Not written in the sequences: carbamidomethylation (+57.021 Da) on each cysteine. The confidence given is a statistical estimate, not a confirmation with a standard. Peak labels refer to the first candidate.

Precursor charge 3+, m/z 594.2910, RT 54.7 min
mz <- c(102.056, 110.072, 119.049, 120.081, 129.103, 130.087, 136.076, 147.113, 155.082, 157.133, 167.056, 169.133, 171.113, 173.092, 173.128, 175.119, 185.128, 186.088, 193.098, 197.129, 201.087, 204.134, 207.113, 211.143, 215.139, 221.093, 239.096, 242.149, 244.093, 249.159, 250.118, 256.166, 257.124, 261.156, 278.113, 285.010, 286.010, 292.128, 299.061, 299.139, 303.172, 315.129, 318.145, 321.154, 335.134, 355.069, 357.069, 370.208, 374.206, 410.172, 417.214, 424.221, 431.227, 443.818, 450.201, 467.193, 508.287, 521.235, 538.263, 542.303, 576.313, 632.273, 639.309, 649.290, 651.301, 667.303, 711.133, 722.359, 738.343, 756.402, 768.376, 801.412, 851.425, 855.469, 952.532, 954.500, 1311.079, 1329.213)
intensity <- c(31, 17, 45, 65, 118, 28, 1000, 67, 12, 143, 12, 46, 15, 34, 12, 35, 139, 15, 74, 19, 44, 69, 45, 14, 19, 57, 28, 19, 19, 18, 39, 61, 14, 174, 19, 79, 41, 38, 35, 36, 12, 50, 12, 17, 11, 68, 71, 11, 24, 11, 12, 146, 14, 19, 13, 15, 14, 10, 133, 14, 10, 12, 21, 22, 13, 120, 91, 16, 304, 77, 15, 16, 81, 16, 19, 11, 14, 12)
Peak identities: {"147.11": "y1 +K", "204.13": "y2 +G", "261.16": "y3 +G", "424.22": "y4 +Y", "538.26": "y5 +N", "667.30": "y6 +E", "738.34": "y7 +A", "851.43": "y8 +L", "185.13": "b2 +LA", "256.17": "b3 +A", "639.31": "b6 +YYG", "129.10": "y1-H2O", "130.09": "y1-NH3", "521.24": "y5-NH3", "649.29": "y6-H2O", "417.21": "y8-H2O 2+", "157.13": "a2", "173.09": "int. AE-CO", "186.09": "int. GAG", "193.10": "int. YG-CO", "201.09": "int. AE", "221.09": "int. YG", "244.09": "int. EN", "250.12": "int. NY-CO", "278.11": "int. NY", "292.13": "int. YGA", "315.13": "int. AEN", "335.13": "int. NYG", "102.06": "imm E", "136.08": "imm Y"}
Match: LAAYYGAGYLAENYGGK
How sure: firm
Calculated monoisotopic mass: 1779.8468 Da | Error: +2.5 ppm | Bonds covered: 11 of 16 | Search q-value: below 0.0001

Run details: Protease for the digest: trypsin. For these measurements the instrument was Q Exactive.